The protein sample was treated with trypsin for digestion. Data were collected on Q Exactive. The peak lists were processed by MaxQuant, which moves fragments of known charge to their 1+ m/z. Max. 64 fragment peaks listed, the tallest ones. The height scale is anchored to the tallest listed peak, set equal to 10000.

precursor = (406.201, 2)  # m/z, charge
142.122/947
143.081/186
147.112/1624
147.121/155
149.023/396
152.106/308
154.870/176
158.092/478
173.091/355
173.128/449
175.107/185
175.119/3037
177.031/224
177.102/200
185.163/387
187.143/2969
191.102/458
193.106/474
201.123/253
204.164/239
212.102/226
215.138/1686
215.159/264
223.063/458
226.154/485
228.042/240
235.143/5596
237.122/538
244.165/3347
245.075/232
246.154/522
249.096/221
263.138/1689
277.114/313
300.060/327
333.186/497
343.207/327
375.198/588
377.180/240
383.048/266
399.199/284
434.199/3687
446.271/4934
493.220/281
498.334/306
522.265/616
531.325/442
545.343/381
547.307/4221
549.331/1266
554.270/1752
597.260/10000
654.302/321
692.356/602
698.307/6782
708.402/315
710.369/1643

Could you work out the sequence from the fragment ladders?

Precursor m/z = 406.201, charge = 2+, neutral mass = 810.387 Da.

y ladder from the C-terminus, baseline water + proton = 19.018:
y1 175.119: +156.101 = R
y3 377.180: +202.061 = maybe A + M, or C + V, or D + S; order not shown
y4 434.199: +57.019 = G
y5 597.260: +163.061 = Y
y6 698.307: +101.047 = T
From the last y ion to the whole peptide (MH+): 113.09 = L/I

b ladder as read from the N-terminus, with a proton (1.007) as the base:
b2 215.138: +214.131 = maybe L/I + T; order not shown
b ion 522.265: +307.127 = residues left unassigned
From the last b ion to the whole peptide (MH+ - H2O): 271.12 = maybe D + R; order not shown

Between the cleavages of b 522.265 and y 377.180, by the precursor mass: 87.04 = S
Between the cleavages of b 522.265 and y 175.119, by the precursor mass: 115.02 = D

Match = ITYGSDR, mass (calc.) = 810.387 Da. The masses do not tell L from I, so that choice is not read from the ladders.

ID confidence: 99%
Peak identities:
158.092: y1-NH3+
175.119: y1+
187.143: a2+
215.138: b2+
377.180: y3+
434.199: y4+
522.265: b5+
597.260: y5+
698.307: y6+